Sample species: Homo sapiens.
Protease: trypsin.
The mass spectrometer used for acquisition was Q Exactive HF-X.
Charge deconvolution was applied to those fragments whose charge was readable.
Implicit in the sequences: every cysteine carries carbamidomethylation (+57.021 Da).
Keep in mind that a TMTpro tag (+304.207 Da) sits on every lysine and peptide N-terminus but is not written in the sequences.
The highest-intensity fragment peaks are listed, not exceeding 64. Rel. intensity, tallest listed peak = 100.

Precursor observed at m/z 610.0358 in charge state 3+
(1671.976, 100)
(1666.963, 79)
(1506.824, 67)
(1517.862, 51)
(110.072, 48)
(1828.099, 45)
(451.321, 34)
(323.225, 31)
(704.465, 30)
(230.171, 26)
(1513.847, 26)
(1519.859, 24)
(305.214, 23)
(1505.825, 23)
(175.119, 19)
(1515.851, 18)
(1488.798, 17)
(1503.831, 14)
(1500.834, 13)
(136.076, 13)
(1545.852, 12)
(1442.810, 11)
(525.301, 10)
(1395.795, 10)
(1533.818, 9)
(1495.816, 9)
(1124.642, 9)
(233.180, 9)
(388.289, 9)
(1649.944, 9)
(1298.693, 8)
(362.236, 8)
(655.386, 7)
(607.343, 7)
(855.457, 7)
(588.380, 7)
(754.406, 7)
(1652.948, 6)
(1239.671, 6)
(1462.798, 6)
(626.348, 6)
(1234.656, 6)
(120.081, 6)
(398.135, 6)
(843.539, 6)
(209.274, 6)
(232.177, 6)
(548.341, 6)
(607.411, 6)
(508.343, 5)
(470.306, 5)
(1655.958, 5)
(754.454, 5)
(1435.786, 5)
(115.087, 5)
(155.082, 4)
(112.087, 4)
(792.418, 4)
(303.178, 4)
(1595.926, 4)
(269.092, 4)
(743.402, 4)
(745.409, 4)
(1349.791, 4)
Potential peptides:
- GYTQTLRPGVK, strong
Precursor mass error: -0.4 ppm
Intensity explained: 21%
Bond coverage: 8 of 10
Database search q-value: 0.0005
Order not shown by the fragments: L6-R7, G9-V10
What each peak is:
m/z 451.321: y1 +K
m/z 607.411: y3 +GV
m/z 704.465: y4 +P
m/z 362.236: b1 +G
m/z 525.301: b2 +Y
m/z 626.348: b3 +T
m/z 754.406: b4 +Q
m/z 855.457: b5 +T
m/z 1124.642: b7 +LR
m/z 843.539: y5-NH3
m/z 1828.099: precursor
m/z 112.087: imm(R-NH3)
m/z 136.076: imm(Y)
m/z 305.214: cleaved tag